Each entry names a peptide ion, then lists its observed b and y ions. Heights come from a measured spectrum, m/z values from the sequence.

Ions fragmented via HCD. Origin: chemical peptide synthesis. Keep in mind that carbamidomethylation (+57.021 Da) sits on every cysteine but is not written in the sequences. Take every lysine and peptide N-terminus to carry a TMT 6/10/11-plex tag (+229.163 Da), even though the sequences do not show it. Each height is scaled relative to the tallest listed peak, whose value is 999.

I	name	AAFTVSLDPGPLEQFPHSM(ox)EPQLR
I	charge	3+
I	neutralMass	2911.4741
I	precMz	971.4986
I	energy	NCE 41
peak  m/z  abundance  Annotation
1  175.119  290  y1
2  288.203  60  y2
3  301.207  509  b1
4  372.244  609  b2
5  507.245  50  y8²⁺
6  513.314  859  y4
7  519.313  669  b3
8  555.772  20  y9²⁺
9  620.361  999  b4
10  642.357  130  y5
11  719.429  549  b5
12  806.461  589  b6
13  876.424  90  y7
14  891.436  40  y15²⁺
15  919.545  110  b7
16  1013.483  50  y8
17  1034.572  899  b8
18  1110.536  110  y9
19  1188.646  120  b10
20  1257.604  20  y10

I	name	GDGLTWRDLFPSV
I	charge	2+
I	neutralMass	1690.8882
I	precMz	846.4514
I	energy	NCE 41
peak  m/z  abundance  Annotation
1  205.118  240  y2
2  287.192  140  b1
3  302.171  509  y3
4  402.219  919  b2
5  449.239  90  y4
6  459.240  260  b3
7  508.280  140  b7²⁺
8  565.793  999  b8²⁺
9  572.324  519  b4
10  622.335  120  b9²⁺
11  673.372  759  b5
12  695.869  250  b10²⁺
13  744.396  60  b11²⁺
14  787.912  80  b12²⁺
15  833.452  80  y7
16  859.451  180  b6
17  1019.531  60  y8
18  1130.579  60  b8
19  1290.684  410  y11

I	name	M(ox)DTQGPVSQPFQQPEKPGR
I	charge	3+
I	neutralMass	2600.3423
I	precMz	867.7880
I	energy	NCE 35
peak  m/z  abundance  Annotation
1  175.119  100  y1
2  329.193  400  y3
3  343.729  280  y4²⁺
4  377.206  40  b1
5  456.777  260  y6²⁺
6  492.233  100  b2
7  520.806  60  y7²⁺
8  584.835  80  y8²⁺
9  593.280  60  b3
10  686.451  180  y4
11  706.896  659  y10²⁺
12  721.339  220  b4
13  770.925  40  y11²⁺
14  778.360  480  b5
15  814.441  160  y12²⁺
16  815.494  60  y5
17  912.546  999  y6
18  941.013  120  y15²⁺
19  974.481  140  b7
20  1005.042  80  y16²⁺
21  1040.605  240  y7
22  1055.566  100  y17²⁺
23  1061.513  80  b8
24  1113.079  60  y18²⁺
25  1168.664  200  y8
26  1189.572  180  b9
27  1315.732  140  y9
28  1412.785  679  y10
29  1540.843  40  y11
30  1627.875  100  y12

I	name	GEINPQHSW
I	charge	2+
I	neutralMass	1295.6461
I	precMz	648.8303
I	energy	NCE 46
peak  m/z  abundance  Annotation
1  205.097  50  y1
2  287.192  110  b1
3  292.129  40  y2
4  416.234  909  b2
5  429.188  20  y3
6  529.318  470  b3
7  643.361  999  b4
8  740.414  70  b5
9  868.473  70  b6

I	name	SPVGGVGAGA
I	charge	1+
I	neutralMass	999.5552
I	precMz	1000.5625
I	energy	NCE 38
peak  m/z  abundance  Annotation
1  147.076  50  y2
2  218.114  30  y3
3  275.135  50  y4
4  317.202  999  b1
5  374.203  20  y5
6  414.255  100  b2
7  488.246  20  y7
8  513.323  390  b3
9  570.345  300  b4
10  627.366  659  b5
11  684.367  100  y9
12  726.435  240  b6
13  783.456  280  b7
14  854.493  130  b8
15  911.515  60  b9

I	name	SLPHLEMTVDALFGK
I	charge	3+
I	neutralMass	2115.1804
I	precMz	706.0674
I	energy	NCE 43
peak  m/z  abundance  Annotation
1  317.202  80  b1
2  332.703  999  b4²⁺
3  376.276  150  y1
4  389.245  250  b5²⁺
5  430.286  669  b2
6  433.297  420  y2
7  440.260  30  y6²⁺
8  453.766  729  b6²⁺
9  519.286  130  b7²⁺
10  527.339  180  b3
11  569.810  50  b8²⁺
12  580.366  380  y3
13  664.398  270  b4
14  676.858  60  b10²⁺
15  693.450  110  y4
16  764.487  90  y5
17  777.482  40  b5
18  879.514  90  y6
19  906.525  30  b6
20  978.582  20  y7
21  1079.630  10  y8

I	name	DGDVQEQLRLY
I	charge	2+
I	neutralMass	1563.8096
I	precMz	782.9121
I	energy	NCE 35
peak  m/z  abundance  Annotation
1  182.081  50  y1
2  295.165  90  y2
3  345.197  400  b1
4  402.219  60  b2
5  451.266  90  y3
6  517.246  999  b3
7  564.350  80  y4
8  616.314  350  b4
9  635.833  559  b9²⁺
10  692.409  240  y5
11  744.373  340  b5
12  821.452  60  y6
13  873.415  280  b6
14  949.510  70  y7
15  1001.474  190  b7
16  1048.579  390  y8
17  1114.558  50  b8
18  1163.605  20  y9
19  1220.627  270  y10